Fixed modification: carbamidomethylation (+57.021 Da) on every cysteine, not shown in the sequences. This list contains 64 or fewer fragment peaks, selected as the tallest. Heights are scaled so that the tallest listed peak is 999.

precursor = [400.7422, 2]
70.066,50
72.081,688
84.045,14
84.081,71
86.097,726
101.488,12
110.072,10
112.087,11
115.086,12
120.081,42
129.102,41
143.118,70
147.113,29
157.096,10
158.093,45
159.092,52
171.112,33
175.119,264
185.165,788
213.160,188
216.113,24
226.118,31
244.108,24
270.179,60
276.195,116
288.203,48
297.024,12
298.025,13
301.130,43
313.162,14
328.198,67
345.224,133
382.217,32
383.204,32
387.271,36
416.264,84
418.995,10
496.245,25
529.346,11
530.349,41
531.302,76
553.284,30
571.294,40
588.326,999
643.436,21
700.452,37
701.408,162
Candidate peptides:
1) VLGWGLR - 0.99
Molecular formula: C38H61N11O8
Precursor mass error: -0.8 ppm
Share of listed intensity explained: 84%
Bond coverage: 6 of 6
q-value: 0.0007
Order not fixed by the main ion series: none
Fragment matches:
70.066,50 (?)
72.081,688 (imm V)
84.045,14 (?)
84.081,71 (?)
86.097,726 (imm L/I)
101.488,12 (?)
110.072,10 (?)
112.087,11 (imm R-NH3)
115.086,12 (?)
120.081,42 (?)
129.102,41 (?)
143.118,70 (internal LG-CO)
147.113,29 (?)
157.096,10 (?)
158.093,45 (y1-NH3)
159.092,52 (imm W)
171.112,33 (internal LG)
175.119,264 (y1)
185.165,788 (a2)
213.160,188 (b2)
216.113,24 (internal GW-CO)
226.118,31 (?)
244.108,24 (internal GW)
270.179,60 (b3)
276.195,116 (?)
288.203,48 (y2)
297.024,12 (?)
298.025,13 (?)
301.130,43 (internal GWG)
313.162,14 (?)
328.198,67 (y3-NH3)
345.224,133 (y3)
382.217,32 (?)
383.204,32 (?)
387.271,36 (?)
416.264,84 (?)
418.995,10 (?)
496.245,25 (?)
529.346,11 (?)
530.349,41 (?)
531.302,76 (y4)
553.284,30 (?)
571.294,40 (y5-NH3)
588.326,999 (y5)
643.436,21 (?)
700.452,37 (?)
701.408,162 (y6)

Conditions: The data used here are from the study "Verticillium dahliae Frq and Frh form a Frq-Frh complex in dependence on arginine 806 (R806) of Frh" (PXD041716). The sample was sourced from Verticillium dahliae JR2. The sample: strain: JR2; material: mycelium; medium: simulated xylem medium; time: 2 days; extract: GFP pull-down eluate. Digested with trypsin. The instrument was Q Exactive HF. Note that fragments of known charge are reported as if singly charged.